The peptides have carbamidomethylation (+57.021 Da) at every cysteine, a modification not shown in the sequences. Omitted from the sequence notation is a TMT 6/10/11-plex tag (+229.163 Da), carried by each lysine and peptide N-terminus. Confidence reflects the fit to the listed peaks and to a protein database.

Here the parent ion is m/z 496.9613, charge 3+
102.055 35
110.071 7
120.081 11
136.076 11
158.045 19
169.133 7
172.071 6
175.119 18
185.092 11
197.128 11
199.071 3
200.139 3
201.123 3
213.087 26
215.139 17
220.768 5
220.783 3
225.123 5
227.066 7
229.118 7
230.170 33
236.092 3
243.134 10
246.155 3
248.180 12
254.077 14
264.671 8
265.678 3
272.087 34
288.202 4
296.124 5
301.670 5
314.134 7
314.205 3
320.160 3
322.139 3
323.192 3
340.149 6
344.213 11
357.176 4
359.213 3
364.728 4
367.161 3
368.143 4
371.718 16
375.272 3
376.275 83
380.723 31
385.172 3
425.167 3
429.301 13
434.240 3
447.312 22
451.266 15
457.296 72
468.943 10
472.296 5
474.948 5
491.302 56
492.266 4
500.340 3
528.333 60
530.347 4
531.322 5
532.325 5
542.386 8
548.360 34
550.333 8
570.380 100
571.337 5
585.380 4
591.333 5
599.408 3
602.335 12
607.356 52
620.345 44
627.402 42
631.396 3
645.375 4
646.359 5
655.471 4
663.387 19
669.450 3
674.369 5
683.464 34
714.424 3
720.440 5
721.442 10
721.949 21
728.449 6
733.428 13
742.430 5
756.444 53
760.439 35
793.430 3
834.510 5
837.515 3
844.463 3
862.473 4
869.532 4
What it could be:
1. NLAVELEDK (prob. 0.99)
Formula: C60[13C]8H115N13[15N]2O21 | Theoretical neutral mass: 1487.8601 Da | Precursor mass error: +1.3 ppm | Intensity explained: 40% | Backbone bonds with an ion: 8 of 8
Interpreted peaks: 376.275: y1, 491.302: y2, 246.155: y2²⁺, 620.345: y3, 733.428: y4, 862.473: y5, 344.213: b1, 457.296: b2, 528.333: b3, 627.402: b4, 756.444: b5, 869.532: b6, 602.335: y3-H2O, 301.670: y3-H2O²⁺, 844.463: y5-H2O, 429.301: a2, 500.340: a3, 599.408: a4, 728.449: a5, 102.055: immonium E, 230.170: intact tag

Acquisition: Organism(s): Oceanidesulfovibrio marinus. Sample details: run type: fraction series; strain: CS1; material: cells. Peptides were generated by digestion with trypsin. Spectra were recorded on Q Exactive Plus using HCD fragmentation.